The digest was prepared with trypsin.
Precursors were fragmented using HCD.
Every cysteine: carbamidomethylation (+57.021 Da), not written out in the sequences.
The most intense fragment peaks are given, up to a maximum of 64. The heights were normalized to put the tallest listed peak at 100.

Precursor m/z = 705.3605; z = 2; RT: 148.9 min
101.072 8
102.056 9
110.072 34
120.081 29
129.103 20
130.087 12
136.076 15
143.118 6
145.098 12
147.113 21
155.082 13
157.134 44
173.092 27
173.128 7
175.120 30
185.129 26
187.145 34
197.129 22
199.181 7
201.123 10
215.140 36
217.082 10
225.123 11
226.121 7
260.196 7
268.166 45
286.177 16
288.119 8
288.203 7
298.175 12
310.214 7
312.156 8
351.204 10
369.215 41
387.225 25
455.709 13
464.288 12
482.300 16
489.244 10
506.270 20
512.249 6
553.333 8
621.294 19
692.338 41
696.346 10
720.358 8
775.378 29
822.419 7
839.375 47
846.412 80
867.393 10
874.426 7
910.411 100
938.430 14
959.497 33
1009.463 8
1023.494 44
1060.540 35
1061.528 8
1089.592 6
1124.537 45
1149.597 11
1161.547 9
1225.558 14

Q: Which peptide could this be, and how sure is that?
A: ATLTLAM(+15.99)ADW(+31.99)LR [0.90]

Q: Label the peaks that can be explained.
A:
175.120  y1
288.203  y2
506.270  y3
621.294  y4
692.338  y5
839.375  y6
910.411  y7
455.709  y7(2+)
1023.494  y8
512.249  y8(2+)
1124.537  y9
173.092  b2
286.177  b3
387.225  b4
489.244  y3-NH3
775.378  y6-CH4SO
846.412  y7-CH4SO
959.497  y8-CH4SO
1060.540  y9-CH4SO
155.082  b2-H2O
268.166  b3-H2O
369.215  b4-H2O
482.300  b5-H2O
553.333  b6-H2O
145.098  a2
696.346  prec-H2O(2+)
157.134  int LA-CO
185.129  int LA
187.145  int TL-CO
197.129  int TL-H2O
215.140  int TL

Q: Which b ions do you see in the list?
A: b2, b3 and b4.

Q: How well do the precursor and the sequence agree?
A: m/z (calc) = 705.3583; error = +3.1 ppm.